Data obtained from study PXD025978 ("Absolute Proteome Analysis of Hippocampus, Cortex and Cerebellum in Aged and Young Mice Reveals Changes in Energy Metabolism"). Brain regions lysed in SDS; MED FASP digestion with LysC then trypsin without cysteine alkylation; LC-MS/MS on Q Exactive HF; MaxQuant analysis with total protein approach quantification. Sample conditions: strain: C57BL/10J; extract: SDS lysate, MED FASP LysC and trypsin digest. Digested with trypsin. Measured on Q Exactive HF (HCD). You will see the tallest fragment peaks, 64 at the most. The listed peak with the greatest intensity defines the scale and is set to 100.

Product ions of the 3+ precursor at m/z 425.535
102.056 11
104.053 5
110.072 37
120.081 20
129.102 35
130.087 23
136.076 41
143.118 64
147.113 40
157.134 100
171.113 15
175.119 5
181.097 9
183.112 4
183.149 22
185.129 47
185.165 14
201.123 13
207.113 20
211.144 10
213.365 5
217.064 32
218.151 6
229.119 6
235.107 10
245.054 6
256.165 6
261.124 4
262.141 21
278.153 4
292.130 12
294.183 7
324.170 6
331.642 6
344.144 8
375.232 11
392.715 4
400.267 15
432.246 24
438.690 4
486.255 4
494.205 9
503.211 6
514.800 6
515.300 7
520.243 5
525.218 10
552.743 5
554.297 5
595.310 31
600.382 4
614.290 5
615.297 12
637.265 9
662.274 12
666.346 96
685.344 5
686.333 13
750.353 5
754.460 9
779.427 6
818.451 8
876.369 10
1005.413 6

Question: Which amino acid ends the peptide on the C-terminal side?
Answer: K (lysine).

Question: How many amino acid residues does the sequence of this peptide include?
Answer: Peptide length = 12 residues.

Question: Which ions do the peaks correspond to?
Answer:
147.113 → y1
278.153 → y2
525.218 → y5
662.274 → y6
331.642 → y6^2+
876.369 → y8
438.690 → y8^2+
1005.413 → y9
503.211 → y9^2+
552.743 → y10^2+
171.113 → b2
129.102 → y1-H2O
130.087 → y1-NH3
261.124 → y2-NH3
494.205 → y9-H2O^2+
595.310 → b6-H2O
143.118 → a2
344.144 → internal VED
102.056 → imm. E
104.053 → imm. M
110.072 → imm. H

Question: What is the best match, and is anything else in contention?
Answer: GIVEDVHCGSMK
Confidence: very strong, 99%
Other possibilities: none close

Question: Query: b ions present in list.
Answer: b2.

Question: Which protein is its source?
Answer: SWI/SNF-related matrix-associated actin-dependent regulator of chromatin subfamily A member 2 (Smarca2, Q6DIC0), residues 84 to 95.

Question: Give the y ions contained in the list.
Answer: y1, y2, y5, y6, y8, y9 and y10.

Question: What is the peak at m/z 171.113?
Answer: m/z 171.113 is due to b2, that is, the first 2 residues (GI), charge 1+.